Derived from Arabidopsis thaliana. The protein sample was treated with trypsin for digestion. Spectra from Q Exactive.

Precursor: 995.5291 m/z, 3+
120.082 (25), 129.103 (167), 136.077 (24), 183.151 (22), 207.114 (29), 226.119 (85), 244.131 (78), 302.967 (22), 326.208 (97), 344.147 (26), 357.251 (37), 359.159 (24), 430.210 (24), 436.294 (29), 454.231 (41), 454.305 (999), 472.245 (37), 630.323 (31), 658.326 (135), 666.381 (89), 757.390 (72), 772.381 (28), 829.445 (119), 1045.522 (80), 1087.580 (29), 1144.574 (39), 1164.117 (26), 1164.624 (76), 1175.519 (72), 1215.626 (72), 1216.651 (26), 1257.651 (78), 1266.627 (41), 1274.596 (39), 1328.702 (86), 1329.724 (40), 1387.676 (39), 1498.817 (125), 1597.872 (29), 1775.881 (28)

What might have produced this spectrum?
  IDDKWVTDSDVIVGILEEKYPDPPLK	near certain, 99%

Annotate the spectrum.
- 454.305: y4
- 129.103: y1-18
- 658.326: b5
- 1498.817: y13
- 829.445: y7
- 666.381: y6
- 1328.702: y11
- 244.131: internal DK
- 1175.519: b10
- 757.390: b6
- 1215.626: y10
- 454.231: b4-18
- 1274.596: b11
- 1387.676: b12
- 472.245: b4
- 357.251: y3
- 630.323: a5
- 1597.872: y14
- 436.294: y4-18
- 772.381: b14^2+
- 344.147: b3
- 1164.117: y21^2+
- 136.077: immonium Y
- 359.159: internal DDK
- 430.210: internal DKW

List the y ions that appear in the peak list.
y3, y4, y6, y7, y10, y11, y13, y14 and y21.